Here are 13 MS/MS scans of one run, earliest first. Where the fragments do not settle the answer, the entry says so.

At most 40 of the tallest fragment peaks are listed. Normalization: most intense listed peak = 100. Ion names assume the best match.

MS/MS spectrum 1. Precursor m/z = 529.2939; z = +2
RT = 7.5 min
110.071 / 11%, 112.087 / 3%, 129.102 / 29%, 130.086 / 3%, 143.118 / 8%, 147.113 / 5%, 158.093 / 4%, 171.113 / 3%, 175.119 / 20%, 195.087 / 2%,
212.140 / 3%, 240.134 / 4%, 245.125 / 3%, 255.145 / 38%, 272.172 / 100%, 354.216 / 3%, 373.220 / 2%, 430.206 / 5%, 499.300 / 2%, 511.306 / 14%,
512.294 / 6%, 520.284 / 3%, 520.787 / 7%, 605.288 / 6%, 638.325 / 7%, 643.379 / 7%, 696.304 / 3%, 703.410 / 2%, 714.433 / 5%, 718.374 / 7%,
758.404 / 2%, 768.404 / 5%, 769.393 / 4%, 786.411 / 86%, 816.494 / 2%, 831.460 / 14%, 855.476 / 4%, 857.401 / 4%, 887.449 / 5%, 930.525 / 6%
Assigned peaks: 112.087 -> R-17 immonium, 158.093 -> y1-17, 175.119 -> y1, 255.145 -> y2-17, 272.172 -> y2, 430.206 -> b4, 520.284 -> p-18^2+, 520.787 -> p-17^2+, 768.404 -> b7-18, 769.393 -> b7-17, 786.411 -> b7
Proposed peptide: SRADIKDPR
How sure: fairly confident
Close rivals: none found
Modified residues: none; Calculated monoisotopic mass: 1056.5676 Da; Precursor mass error: +5.3 ppm; Matched intensity: 62%; Cleavages seen: 3 of 8; Organism: Akkermansia muciniphila; Neutral mass: 1056.573 Da; Residues the ladder does not order: S1-D4, I5-D7

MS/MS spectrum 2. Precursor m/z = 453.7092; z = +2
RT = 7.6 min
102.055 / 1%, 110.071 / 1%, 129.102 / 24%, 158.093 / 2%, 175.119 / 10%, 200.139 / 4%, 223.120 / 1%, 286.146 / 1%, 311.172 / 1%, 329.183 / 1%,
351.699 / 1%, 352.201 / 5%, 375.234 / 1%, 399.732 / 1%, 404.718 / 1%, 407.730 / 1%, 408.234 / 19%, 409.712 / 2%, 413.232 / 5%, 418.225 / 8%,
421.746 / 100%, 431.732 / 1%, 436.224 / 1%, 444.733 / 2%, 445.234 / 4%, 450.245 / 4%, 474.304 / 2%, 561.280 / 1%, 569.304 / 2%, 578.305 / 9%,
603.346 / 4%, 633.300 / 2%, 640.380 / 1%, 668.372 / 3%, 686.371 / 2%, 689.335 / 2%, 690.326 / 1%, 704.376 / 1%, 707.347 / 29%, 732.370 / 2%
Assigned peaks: 102.055 -> E immonium, 158.093 -> y1-17, 175.119 -> y1
Proposed peptide: GAENTQMR
How sure: tentative
Close rivals: none found
Neutral mass: 905.404 Da
Probably co-isolated: AKEQFQR (2+), giving 200.139 -> b2, 329.183 -> b3, 450.245 -> y3, 578.305 -> y4, 707.347 -> y5, 732.370 -> b6

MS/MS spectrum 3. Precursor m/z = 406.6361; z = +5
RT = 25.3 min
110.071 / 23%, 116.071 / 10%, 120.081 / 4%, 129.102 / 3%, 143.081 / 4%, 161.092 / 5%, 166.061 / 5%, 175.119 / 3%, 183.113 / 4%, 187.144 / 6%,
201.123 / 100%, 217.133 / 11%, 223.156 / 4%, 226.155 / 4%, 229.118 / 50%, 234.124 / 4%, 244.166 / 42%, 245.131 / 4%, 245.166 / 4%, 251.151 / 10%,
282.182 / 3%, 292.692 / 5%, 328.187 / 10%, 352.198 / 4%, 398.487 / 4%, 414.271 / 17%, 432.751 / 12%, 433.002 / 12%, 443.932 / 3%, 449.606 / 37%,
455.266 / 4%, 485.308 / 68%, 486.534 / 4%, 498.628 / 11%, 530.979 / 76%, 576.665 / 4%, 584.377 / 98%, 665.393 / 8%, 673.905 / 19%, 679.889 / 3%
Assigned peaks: 110.071 -> H immonium, 120.081 -> F immonium, 161.092 -> a2, 175.119 -> y1, 282.182 -> internal PAL, 352.198 -> internal TLH, 449.606 -> y12^3+, 455.266 -> y8^2+, 498.628 -> y13^3+, 530.979 -> y14^3+, 576.665 -> y15^3+, 665.393 -> y12-17^2+, 673.905 -> y12^2+
Proposed peptide: STLHPFPALRPPRELAAR
How sure: fairly confident
Close rivals: none found
Modified residues: none; Calculated monoisotopic mass: 2028.1381 Da; Precursor mass error: +3.0 ppm; Matched intensity: 29%; Cleavages seen: 6 of 17; Organism: Akkermansia muciniphila; Neutral mass: 2028.144 Da; Residues the ladder does not order: S1-L3, P7-R10, P11-A17
Probably co-isolated: DLVAGLPK (2+), giving 229.118 -> b2, 244.166 -> y2, 328.187 -> b3, 414.271 -> y4, 485.308 -> y5, 584.377 -> y6

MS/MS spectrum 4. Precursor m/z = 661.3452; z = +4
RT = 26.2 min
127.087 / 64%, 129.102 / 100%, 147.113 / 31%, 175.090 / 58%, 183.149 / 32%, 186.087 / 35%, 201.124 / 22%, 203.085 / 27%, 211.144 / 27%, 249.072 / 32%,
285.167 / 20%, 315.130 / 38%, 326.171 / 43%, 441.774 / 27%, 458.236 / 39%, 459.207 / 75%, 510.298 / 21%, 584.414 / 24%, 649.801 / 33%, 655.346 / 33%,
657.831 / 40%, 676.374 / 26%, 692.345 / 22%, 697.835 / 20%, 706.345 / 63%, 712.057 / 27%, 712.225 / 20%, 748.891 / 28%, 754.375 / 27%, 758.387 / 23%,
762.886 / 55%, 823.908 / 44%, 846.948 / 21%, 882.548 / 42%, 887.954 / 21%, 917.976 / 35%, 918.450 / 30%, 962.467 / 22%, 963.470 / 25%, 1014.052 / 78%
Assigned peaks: 129.102 -> y1-18, 147.113 -> y1, 175.090 -> a2, 203.085 -> b2, 315.130 -> internal GQE, 326.171 -> internal EVP, 441.774 -> y8^2+, 584.414 -> y5, 676.374 -> y18^3+, 882.548 -> y8, 1014.052 -> y18^2+
Proposed peptide: AMGQEVPESHPQLELNPSNPLVKK
How sure: fairly confident
Close rivals: none found
Modified residues: none; Calculated monoisotopic mass: 2641.3534 Da; Precursor mass error: -0.6 ppm; Matched intensity: 34%; Cleavages seen: 5 of 23; Organism: Akkermansia muciniphila; Neutral mass: 2641.352 Da; Residues the ladder does not order: A1-M2, G3-V6, P7-N16, P17-N19, P20-K23

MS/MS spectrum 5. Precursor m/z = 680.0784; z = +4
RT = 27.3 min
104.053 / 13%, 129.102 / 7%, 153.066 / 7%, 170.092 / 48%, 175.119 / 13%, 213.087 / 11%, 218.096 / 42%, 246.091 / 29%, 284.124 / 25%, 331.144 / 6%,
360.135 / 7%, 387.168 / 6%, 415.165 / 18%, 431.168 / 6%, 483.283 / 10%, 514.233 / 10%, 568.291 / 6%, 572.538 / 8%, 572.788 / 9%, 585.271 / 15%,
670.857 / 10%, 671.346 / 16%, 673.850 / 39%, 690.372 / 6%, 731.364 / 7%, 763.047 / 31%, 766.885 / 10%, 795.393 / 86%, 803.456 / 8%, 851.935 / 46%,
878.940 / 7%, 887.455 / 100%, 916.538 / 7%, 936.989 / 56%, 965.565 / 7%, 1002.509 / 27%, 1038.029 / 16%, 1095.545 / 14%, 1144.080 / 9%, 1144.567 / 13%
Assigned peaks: 104.053 -> M immonium, 175.119 -> y1, 213.087 -> internal PD, 218.096 -> a2, 246.091 -> b2, 284.124 -> internal APD, 360.135 -> b4, 415.165 -> internal PDAM, 431.168 -> b5, 483.283 -> y8^2+, 514.233 -> internal PDAMV, 568.291 -> y15^3+, 585.271 -> internal PDAMVA, 673.850 -> y11^2+, 731.364 -> y12^2+, 763.047 -> y21^3+, 766.885 -> y13^2+, 795.393 -> y14^2+, 851.935 -> y15^2+, 878.940 -> y16-17^2+, 887.455 -> y16^2+, 936.989 -> y17^2+, 965.565 -> y8, 1002.509 -> y18^2+, 1038.029 -> y19^2+, 1095.545 -> y20^2+
Proposed peptide: NMGGAPDAMVAIGADHEDIAIREAHR
How sure: confident
Close rivals: none found
Modified residues: none; Calculated monoisotopic mass: 2716.2810 Da; Precursor mass error: +1.3 ppm; Matched intensity: 80%; Cleavages seen: 15 of 25; Organism: Akkermansia muciniphila; Neutral mass: 2716.284 Da; Residues the ladder does not order: N1-M2, H16-D18, I19-H25
Probably co-isolated: MQAIILAAGMGKR (2+), giving 331.144 -> b3, 690.372 -> y7, 803.456 -> y8, 916.538 -> y9

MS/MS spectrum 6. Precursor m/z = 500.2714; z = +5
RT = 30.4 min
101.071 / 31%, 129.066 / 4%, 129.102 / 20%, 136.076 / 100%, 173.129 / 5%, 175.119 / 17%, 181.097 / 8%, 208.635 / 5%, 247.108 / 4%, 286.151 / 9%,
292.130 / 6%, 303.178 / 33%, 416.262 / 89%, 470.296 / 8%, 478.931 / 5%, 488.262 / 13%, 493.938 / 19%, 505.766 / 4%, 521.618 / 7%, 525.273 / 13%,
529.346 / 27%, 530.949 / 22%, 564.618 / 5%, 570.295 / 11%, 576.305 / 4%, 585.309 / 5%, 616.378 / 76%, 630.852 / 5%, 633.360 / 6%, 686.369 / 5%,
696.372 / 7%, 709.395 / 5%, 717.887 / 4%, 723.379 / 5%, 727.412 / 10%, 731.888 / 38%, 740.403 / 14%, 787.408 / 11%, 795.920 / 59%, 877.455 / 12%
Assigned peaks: 101.071 -> Q immonium, 136.076 -> Y immonium, 175.119 -> y1, 208.635 -> y3^2+, 286.151 -> y2-17, 292.130 -> internal QY, 303.178 -> y2, 416.262 -> y3, 470.296 -> b4, 488.262 -> b12^3+, 529.346 -> y4, 530.949 -> b13^3+, 585.309 -> b14^3+, 616.378 -> y5, 630.852 -> b10^2+, 633.360 -> b5, 696.372 -> b11^2+, 723.379 -> b12-17^2+, 727.412 -> y6-17, 731.888 -> b12^2+, 787.408 -> b13-17^2+, 795.920 -> b13^2+, 877.455 -> b14^2+
Proposed peptide: KLLDYVKREDMAQYQSLIQR
How sure: confident
Close rivals: none found
Modified residues: none; Calculated monoisotopic mass: 2496.3159 Da; Precursor mass error: +1.9 ppm; Matched intensity: 81%; Cleavages seen: 12 of 19; Organism: Akkermansia muciniphila; Neutral mass: 2496.321 Da; Residues the ladder does not order: K1-D4, V6-D10

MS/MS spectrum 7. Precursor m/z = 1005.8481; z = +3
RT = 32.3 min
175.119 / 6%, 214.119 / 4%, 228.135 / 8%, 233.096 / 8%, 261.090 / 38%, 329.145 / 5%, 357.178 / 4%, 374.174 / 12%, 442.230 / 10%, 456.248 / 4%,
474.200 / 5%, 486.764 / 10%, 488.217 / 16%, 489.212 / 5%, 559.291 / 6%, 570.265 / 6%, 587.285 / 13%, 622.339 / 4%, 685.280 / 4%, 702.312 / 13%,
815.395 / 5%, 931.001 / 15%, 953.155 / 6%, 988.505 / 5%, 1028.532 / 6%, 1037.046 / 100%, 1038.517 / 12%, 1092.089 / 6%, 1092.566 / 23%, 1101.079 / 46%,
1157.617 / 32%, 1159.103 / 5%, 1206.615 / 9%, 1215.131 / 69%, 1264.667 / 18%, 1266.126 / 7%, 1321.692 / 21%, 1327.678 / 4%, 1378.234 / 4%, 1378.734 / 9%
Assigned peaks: 175.119 -> y1, 214.119 -> internal NV, 228.135 -> internal IN, 233.096 -> a2, 261.090 -> b2, 329.145 -> internal NVD, 357.178 -> internal EIN, 374.174 -> b3, 442.230 -> internal INVD, 456.248 -> internal EINV, 486.764 -> y9^2+, 488.217 -> b4, 559.291 -> a5, 570.265 -> b5-17, 587.285 -> b5, 622.339 -> y12^2+, 685.280 -> b6-17, 702.312 -> b6, 815.395 -> b7, 931.001 -> y18^2+, 988.505 -> y19^2+, 1028.532 -> y20-17^2+, 1037.046 -> y20^2+, 1092.566 -> y21-17^2+, 1101.079 -> y21^2+, 1157.617 -> y22^2+, 1206.615 -> y23-17^2+, 1215.131 -> y23^2+, 1264.667 -> y24^2+, 1321.692 -> y25^2+, 1378.234 -> y26^2+, 1378.734 -> y26^2+ isotope
Proposed peptide: MEINVDIQPDCTATLKASIPAETTAARR
How sure: fairly confident
Close rivals: none found
Modified residues: none; Calculated monoisotopic mass: 3014.5165 Da; Precursor mass error: +2.0 ppm; Matched intensity: 91%; Cleavages seen: 12 of 27; Organism: Akkermansia muciniphila; Neutral mass: 3014.522 Da; Residues the ladder does not order: M1-E2, C11-K16, A17-I19, P20-R27

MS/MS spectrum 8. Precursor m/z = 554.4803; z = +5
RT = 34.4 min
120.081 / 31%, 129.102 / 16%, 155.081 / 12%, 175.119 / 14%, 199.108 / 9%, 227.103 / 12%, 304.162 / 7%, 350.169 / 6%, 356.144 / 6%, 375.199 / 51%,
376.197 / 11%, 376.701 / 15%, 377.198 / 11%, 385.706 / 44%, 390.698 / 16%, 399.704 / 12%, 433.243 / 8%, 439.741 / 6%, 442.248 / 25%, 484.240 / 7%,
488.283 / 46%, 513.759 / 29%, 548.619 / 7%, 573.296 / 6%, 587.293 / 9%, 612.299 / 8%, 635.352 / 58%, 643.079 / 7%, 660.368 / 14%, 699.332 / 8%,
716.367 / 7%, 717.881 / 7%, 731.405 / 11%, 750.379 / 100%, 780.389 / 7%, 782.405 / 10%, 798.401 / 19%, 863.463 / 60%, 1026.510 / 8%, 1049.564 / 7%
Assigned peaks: 120.081 -> F immonium, 175.119 -> y1, 439.741 -> y7^2+, 660.368 -> y5, 731.405 -> y6
Proposed peptide: EACDDGRGVAVTGKGVFLDFADEIKR
How sure: tentative
Close rivals: none found
Neutral mass: 2767.365 Da

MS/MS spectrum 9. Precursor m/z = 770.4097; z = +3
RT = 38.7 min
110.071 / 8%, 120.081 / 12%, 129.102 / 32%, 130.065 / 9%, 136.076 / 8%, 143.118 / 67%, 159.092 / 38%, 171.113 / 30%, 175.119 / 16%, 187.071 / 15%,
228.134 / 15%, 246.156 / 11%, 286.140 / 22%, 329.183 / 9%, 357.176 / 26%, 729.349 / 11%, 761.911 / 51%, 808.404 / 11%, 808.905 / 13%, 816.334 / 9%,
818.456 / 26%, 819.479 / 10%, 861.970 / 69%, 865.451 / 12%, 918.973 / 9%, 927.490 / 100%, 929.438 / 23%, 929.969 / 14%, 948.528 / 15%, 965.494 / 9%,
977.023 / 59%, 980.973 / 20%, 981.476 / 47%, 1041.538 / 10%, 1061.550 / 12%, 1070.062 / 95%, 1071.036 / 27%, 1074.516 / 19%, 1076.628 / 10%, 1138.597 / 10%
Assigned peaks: 120.081 -> F immonium, 143.118 -> a2, 171.113 -> b2, 175.119 -> y1, 187.071 -> internal GE, 228.134 -> b3, 286.140 -> internal VGE, 329.183 -> a4, 357.176 -> b4, 761.911 -> y13^2+, 818.456 -> y14^2+, 819.479 -> y7, 861.970 -> y15^2+, 918.973 -> y16-17^2+, 927.490 -> y16^2+, 948.528 -> y8, 977.023 -> y17^2+, 1041.538 -> y18^2+, 1061.550 -> y19-17^2+, 1070.062 -> y19^2+, 1076.628 -> y9
Proposed peptide: AVGEVMSIGQNFKEAFQKAVR
How sure: confident
Close rivals: none found
Modified residues: none; Calculated monoisotopic mass: 2308.1998 Da; Precursor mass error: +3.2 ppm; Matched intensity: 67%; Cleavages seen: 11 of 20; Neutral mass: 2308.207 Da; Residues the ladder does not order: A1-V2, G9-F12, A15-V20

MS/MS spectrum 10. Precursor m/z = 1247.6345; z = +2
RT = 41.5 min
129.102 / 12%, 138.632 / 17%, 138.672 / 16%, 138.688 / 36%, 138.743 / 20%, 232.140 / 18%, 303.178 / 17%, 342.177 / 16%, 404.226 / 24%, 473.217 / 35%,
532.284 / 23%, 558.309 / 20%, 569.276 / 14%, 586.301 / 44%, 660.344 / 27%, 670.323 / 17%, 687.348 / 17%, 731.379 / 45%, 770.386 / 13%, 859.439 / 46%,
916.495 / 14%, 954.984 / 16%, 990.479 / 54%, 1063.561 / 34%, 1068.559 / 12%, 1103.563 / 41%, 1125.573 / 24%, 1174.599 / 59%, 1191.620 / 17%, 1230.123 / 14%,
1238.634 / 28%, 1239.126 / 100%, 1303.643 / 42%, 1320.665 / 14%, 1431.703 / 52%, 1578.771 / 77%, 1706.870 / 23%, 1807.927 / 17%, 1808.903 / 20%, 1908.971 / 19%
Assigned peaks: 232.140 -> y2, 303.178 -> y3, 342.177 -> internal LNN, 404.226 -> y4, 473.217 -> b4, 532.284 -> y5, 558.309 -> a5, 569.276 -> b5-17, 586.301 -> b5, 660.344 -> y6, 670.323 -> b6-17, 687.348 -> b6, 731.379 -> y7, 770.386 -> b7-18, 859.439 -> y8, 916.495 -> b8, 954.984 -> y17^2+, 990.479 -> y9, 1063.561 -> b9, 1103.563 -> y10, 1125.573 -> y20^2+, 1174.599 -> y11, 1191.620 -> b10, 1238.634 -> p-18^2+, 1239.126 -> p-17^2+, 1303.643 -> y12, 1320.665 -> b11, 1431.703 -> y13, 1578.771 -> y14, 1706.870 -> y15, 1807.927 -> y16, 1908.971 -> y17
Proposed peptide: MLNNLTTKFQEALMQAQQTAGR
How sure: confident
Close rivals: none found
Modified residues: none; Calculated monoisotopic mass: 2493.2468 Da; Precursor mass error: +3.1 ppm; Matched intensity: 87%; Cleavages seen: 18 of 21; Organism: Akkermansia muciniphila; Neutral mass: 2493.254 Da; Residues the ladder does not order: M1-L2, G21-R22

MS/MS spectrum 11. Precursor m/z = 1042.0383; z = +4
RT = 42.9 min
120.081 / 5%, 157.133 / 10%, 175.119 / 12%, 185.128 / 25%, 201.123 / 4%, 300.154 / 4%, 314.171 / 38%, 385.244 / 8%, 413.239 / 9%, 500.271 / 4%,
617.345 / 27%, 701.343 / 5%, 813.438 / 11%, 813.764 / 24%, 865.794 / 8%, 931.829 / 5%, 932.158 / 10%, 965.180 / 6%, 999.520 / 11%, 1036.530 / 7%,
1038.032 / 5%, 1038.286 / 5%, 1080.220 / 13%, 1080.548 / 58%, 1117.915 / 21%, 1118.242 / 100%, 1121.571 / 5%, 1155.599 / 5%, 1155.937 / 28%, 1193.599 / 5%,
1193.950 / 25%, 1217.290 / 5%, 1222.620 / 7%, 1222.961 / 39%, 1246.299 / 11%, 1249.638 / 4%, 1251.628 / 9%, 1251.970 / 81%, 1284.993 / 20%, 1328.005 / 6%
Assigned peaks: 120.081 -> F immonium, 157.133 -> a2, 175.119 -> y1, 185.128 -> b2, 300.154 -> internal AEV, 314.171 -> b3, 385.244 -> a4, 413.239 -> b4, 500.271 -> b5, 617.345 -> y11^2+, 701.343 -> b7, 813.438 -> y22^3+, 931.829 -> y26^3+, 932.158 -> y26^3+ isotope, 1080.220 -> y30^3+, 1117.915 -> y31^3+, 1155.599 -> y32^3+, 1193.599 -> y33^3+, 1222.620 -> y34^3+, 1251.628 -> y35^3+
Proposed peptide: LAEVSSNIIDQCVAQGVPFGREYGGLLDNRSFGGAQLKR
How sure: fairly confident
Close rivals: none found
Modified residues: none; Calculated monoisotopic mass: 4164.1175 Da; Precursor mass error: +1.6 ppm; Matched intensity: 34%; Cleavages seen: 12 of 38; Organism: Akkermansia muciniphila; Neutral mass: 4164.124 Da; Residues the ladder does not order: L1-A2, D10-V13, A14-V17, P18-D28, N29-K38

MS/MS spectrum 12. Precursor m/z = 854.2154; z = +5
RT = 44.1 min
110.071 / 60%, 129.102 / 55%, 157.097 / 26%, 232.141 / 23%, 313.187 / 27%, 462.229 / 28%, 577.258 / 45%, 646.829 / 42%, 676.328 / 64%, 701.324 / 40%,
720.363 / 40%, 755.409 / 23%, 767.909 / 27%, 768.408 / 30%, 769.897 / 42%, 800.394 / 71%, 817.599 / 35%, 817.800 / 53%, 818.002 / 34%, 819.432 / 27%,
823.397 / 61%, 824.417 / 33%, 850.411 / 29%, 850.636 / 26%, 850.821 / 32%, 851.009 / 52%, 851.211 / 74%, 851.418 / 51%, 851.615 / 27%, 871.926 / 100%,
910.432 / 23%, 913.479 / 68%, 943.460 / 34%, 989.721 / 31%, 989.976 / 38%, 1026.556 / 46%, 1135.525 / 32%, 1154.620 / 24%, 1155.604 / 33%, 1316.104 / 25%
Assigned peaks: 110.071 -> H immonium, 157.097 -> b3^2+, 232.141 -> y2, 313.187 -> b3, 462.229 -> y4, 577.258 -> y5, 646.829 -> b12^2+, 676.328 -> y6, 720.363 -> b13^2+, 769.897 -> b14^2+, 819.432 -> b15^2+, 823.397 -> y7, 850.821 -> p-17^5+, 871.926 -> y15^2+, 910.432 -> y25^3+, 943.460 -> y26^3+, 1026.556 -> b10, 1135.525 -> y20^2+, 1155.604 -> b11
Proposed peptide: SPKTEVIDGVEHFVVSCGITSDSHPFFTGKNQFVDTEGR
How sure: fairly confident
Close rivals: none found
Modified residues: none; Calculated monoisotopic mass: 4266.0328 Da; Precursor mass error: +1.8 ppm; Matched intensity: 48%; Cleavages seen: 14 of 38; Organism: Akkermansia muciniphila; Neutral mass: 4266.041 Da; Residues the ladder does not order: S1-K3, T4-V10, S16-I19, T20-H24, P25-Q32, T36-E37, G38-R39
Probably co-isolated: VPSKEEIAPIVNEQLIVEFYSR (3+), giving 701.324 -> y5, 800.394 -> y6, 913.479 -> y7, 1154.620 -> y9

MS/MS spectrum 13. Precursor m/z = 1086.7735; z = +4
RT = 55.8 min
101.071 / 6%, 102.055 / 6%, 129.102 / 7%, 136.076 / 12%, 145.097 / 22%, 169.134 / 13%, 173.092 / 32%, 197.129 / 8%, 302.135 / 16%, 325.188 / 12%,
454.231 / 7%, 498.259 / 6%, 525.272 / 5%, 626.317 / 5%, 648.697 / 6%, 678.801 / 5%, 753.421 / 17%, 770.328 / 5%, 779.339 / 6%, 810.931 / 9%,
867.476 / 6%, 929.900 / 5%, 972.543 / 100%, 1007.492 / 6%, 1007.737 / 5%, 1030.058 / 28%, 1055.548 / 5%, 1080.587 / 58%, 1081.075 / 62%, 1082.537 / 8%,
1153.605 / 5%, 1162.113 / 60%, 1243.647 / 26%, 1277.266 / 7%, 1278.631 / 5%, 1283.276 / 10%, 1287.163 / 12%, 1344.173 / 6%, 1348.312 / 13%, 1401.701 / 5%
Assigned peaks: 101.071 -> Q immonium, 102.055 -> E immonium, 136.076 -> Y immonium, 145.097 -> a2, 169.134 -> internal PV-28, 173.092 -> b2, 197.129 -> internal PV, 302.135 -> b3, 325.188 -> internal PVQ, 454.231 -> internal EPVQ, 498.259 -> b5, 525.272 -> internal PVQEA, 626.317 -> b6, 648.697 -> y17^3+, 753.421 -> y13^2+, 810.931 -> y14^2+, 867.476 -> y15^2+, 929.900 -> b17^2+, 972.543 -> y17^2+, 1030.058 -> y18^2+, 1080.587 -> y19^2+, 1153.605 -> y20-17^2+, 1162.113 -> y20^2+, 1243.647 -> y21^2+, 1278.631 -> y22-17^2+, 1287.163 -> y22^2+, 1344.173 -> y23^2+, 1348.312 -> y35^3+, 1401.701 -> y24^2+
Proposed peptide: TAEPVQEASKEENEDNSYYTDPLIDAAMEIFRARIISQ
How sure: fairly confident
Close rivals: none found
Modified residues: none; Calculated monoisotopic mass: 4343.0540 Da; Precursor mass error: +2.5 ppm; Matched intensity: 80%; Cleavages seen: 15 of 37; Organism: Akkermansia muciniphila; Neutral mass: 4343.065 Da; Residues the ladder does not order: T1-A2, P4-V5, E7-E14, P22-L23, A26-Q38

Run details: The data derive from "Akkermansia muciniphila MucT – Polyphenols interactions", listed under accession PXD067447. Sample source (organism): Akkermansia muciniphila ATCC BAA-835. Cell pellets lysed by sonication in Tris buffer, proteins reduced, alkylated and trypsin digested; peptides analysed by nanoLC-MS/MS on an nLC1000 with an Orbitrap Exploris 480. Recorded for this sample: strain: MucT (ATCC BAA-835); material: cells; medium: basal medium; treatment: vehicle control; time: 12 h. Enzyme used for proteolysis: trypsin. The mass spectrometer used was Orbitrap Exploris 480, with HCD as the fragmentation method.